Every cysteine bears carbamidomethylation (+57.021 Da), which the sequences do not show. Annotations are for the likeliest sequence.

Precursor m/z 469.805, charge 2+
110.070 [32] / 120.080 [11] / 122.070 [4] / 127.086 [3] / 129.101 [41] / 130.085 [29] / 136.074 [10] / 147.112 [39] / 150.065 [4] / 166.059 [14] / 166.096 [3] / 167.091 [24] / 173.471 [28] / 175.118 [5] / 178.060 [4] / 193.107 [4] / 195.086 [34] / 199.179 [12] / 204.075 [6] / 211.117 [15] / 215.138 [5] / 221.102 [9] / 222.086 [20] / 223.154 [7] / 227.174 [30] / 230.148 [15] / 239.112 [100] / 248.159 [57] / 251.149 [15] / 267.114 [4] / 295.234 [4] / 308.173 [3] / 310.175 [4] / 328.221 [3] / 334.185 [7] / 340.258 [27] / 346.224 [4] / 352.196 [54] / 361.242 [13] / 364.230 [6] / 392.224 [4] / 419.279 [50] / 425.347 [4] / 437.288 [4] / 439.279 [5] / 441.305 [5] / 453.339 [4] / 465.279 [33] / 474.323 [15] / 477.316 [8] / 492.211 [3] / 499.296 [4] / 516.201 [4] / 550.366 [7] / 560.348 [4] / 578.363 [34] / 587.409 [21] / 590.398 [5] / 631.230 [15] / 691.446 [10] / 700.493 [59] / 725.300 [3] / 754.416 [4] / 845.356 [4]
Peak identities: 147.11 [y1], 248.16 [y2], 361.24 [y3], 474.32 [y4], 587.41 [y5], 700.49 [y6], 419.28 [y7 2+], 239.11 [b2], 352.20 [b3], 465.28 [b4], 578.36 [b5], 691.45 [b6], 346.22 [b6 2+], 129.10 [y1-H2O], 130.09 [y1-NH3], 230.15 [y2-H2O], 221.10 [b2-H2O], 334.19 [b3-H2O], 560.35 [b5-H2O], 211.12 [a2], 550.37 [a5], 199.18 [internal LL-CO], 215.14 [internal IT], 223.15 [internal HL-CO], 227.17 [internal LL], 251.15 [internal HL], 328.22 [internal LIT], 340.26 [internal LLL], 364.23 [internal HLL], 441.31 [internal LLIT], 453.34 [internal LLLI], 477.32 [internal HLLL], 110.07 [imm(H)]
Candidate peptides: {"THLLLITK": "99%"}
Molecular formula: C44H79N11O11
Theoretical neutral mass: 937.5961 Da
Intensity explained: 76%
Bonds covered: 7 of 7
Species: Labeo rohita
Neutral mass: 937.595 Da

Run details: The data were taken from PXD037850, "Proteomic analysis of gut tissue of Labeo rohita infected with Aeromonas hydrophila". Organism of origin: Labeo rohita. Conditions of this sample: material: intestine tissue; treatment: vehicle (PBS injection); time: 48 hours post infection. The proteins had been digested by trypsin. Fragmentation was carried out by HCD, with Orbitrap Fusion as the instrument.